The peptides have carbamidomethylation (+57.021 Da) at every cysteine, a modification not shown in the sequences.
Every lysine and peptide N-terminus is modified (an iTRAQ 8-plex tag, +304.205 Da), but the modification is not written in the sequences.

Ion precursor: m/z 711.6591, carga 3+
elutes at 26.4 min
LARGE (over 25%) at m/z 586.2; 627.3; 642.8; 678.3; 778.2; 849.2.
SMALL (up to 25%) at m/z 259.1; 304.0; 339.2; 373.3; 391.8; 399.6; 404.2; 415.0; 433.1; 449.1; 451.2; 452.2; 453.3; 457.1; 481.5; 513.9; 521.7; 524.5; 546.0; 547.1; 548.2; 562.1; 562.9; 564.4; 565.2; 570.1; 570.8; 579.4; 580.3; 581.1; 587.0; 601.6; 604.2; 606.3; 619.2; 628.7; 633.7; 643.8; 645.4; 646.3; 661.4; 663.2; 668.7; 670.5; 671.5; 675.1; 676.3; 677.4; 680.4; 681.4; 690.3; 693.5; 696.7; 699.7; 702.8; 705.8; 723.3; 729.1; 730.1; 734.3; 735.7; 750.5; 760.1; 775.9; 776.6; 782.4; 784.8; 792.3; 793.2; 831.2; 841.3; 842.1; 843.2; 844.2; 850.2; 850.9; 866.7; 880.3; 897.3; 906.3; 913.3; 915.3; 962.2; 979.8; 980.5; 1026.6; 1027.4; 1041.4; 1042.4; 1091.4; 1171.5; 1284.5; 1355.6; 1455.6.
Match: VSQYMEELADDDEER, probability 0.99
PTMs: only the fixed ones
Formula: C81[13C]7H137N22[15N]O36S
Monoisotopic mass: 2131.9522 Da
Error: +1.5 ppm
Explained intensity: 52%
Protein: Large ribosomal subunit protein uL18 (RPL5, P26321)
Location: 204-218
Organism: Saccharomyces cerevisiae
Termini: one end was not made by the enzyme
Order not fixed by the main ion series: S2-Q3, M5-E6, E13-R15
Fragment ions: b1 at 404.2, y3 at 433.1, b6^2 at 521.7, y4 at 548.2, b7^2 at 586.2, b3 at 619.2, b8^2 at 642.8, y5 at 663.2, b9^2 at 678.3, y6-H2O at 760.1, y6 at 778.2, b4 at 782.4, y7 at 849.2, y7 13C at 850.2, b6 at 1042.4, y9 at 1091.4, b7 at 1171.5, b9 at 1355.6

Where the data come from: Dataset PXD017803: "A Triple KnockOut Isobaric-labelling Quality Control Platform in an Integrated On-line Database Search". Taxon: Saccharomyces cerevisiae. The proteins had been digested by trypsin. Fragmentation used: CID. Expect fragment mass errors of up to 0.5 m/z.